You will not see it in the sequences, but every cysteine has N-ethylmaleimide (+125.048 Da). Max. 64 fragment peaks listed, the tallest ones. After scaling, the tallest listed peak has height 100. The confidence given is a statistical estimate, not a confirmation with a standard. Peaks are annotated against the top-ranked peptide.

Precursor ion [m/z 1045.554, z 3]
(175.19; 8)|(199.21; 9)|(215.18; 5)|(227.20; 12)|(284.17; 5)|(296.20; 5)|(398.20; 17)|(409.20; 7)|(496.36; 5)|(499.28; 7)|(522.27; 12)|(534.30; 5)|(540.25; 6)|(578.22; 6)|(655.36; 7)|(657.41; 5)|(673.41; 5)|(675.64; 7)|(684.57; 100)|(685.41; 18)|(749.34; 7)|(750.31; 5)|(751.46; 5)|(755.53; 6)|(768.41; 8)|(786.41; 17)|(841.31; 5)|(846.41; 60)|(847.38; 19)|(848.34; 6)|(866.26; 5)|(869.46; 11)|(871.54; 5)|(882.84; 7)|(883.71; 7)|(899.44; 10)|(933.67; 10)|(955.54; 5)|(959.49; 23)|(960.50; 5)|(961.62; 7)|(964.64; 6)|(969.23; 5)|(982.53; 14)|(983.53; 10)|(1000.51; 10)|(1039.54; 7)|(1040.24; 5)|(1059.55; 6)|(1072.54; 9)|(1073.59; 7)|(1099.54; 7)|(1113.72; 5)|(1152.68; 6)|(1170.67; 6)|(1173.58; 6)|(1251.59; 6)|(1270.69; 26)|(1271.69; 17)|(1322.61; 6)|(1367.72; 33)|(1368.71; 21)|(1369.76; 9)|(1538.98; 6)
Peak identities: 175.19 [y1]; 534.30 [y4]; 749.34 [y6]; 846.41 [y7]; 959.49 [y8]; 1072.54 [y9]; 1173.58 [y10]; 1270.69 [y11]; 1367.72 [y12]; 684.57 [y12 2+]; 933.67 [y17 2+]; 227.20 [b2]; 657.41 [b6]; 786.41 [b7]; 899.44 [b8]; 1000.51 [b9]; 1113.72 [b10]; 1170.67 [b11]; 768.41 [b7-H2O]; 982.53 [b9-H2O]; 1152.68 [b11-H2O]; 199.21 [a2]; 871.54 [a8]; 847.38 [y7 13C]; 960.50 [y8 13C]; 983.53 [b9-H2O 13C]; 1073.59 [y9 13C]; 1271.69 [y11 13C]; 1368.71 [y12 13C]
Potential peptides:
1. LLTDTLELTLGVTPEGNPPTLLPSQETER (99%)
PTMs: none | Chemical formula: C137H228N34O49 | Calculated monoisotopic mass: 3133.6394 Da | Matched intensity: 66% | Backbone bonds with an ion: 17 of 28 | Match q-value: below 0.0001 | From protein: Isoform 4 of Chaperone Ric-8A (RIC8A, Q9NPQ8-4) | Position in protein: 191-219 | Taxon: Homo sapiens | Precursor neutral mass: 3133.640 Da | Order not fixed by the main ion series: T3-L6, T13-N17, S24-Q25, E26-E28

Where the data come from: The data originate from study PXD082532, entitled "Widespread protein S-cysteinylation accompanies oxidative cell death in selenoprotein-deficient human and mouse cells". The study's record names Homo sapiens and Mus musculus. Enzymatic digestion was performed using trypsin. Fragmentation was carried out by HCD, with Orbitrap Fusion Lumos as the instrument. Fragment tolerance: 0.5 m/z.